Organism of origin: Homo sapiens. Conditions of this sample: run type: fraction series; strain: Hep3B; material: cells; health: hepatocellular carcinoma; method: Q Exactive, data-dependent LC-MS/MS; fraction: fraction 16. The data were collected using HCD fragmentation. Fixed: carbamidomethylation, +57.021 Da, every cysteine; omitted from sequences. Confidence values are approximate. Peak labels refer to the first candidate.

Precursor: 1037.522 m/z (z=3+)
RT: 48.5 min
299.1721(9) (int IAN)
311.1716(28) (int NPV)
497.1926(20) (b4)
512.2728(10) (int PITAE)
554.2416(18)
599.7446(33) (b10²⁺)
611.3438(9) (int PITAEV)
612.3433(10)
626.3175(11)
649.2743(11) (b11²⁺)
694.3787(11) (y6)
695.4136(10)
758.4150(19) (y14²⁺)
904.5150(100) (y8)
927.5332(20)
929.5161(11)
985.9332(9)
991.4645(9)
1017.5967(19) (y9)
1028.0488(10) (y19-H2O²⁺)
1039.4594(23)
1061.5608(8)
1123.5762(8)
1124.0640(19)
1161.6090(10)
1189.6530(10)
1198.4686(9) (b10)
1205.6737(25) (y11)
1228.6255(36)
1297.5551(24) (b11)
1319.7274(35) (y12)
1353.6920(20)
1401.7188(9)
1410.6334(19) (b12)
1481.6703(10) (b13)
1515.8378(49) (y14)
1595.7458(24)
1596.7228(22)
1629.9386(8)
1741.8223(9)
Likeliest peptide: AQHCPEAMICVIANPVNSTIPITAEVFK [0.90]
Intensity explained: 60% | Protein: Malate dehydrogenase, mitochondrial (MDH2, P40926) | Neutral mass: 3109.544 Da | Residues the ladder does not order: A1-C4, P5-C10, P15-V16, S18-T19, P21-I22, T23-K28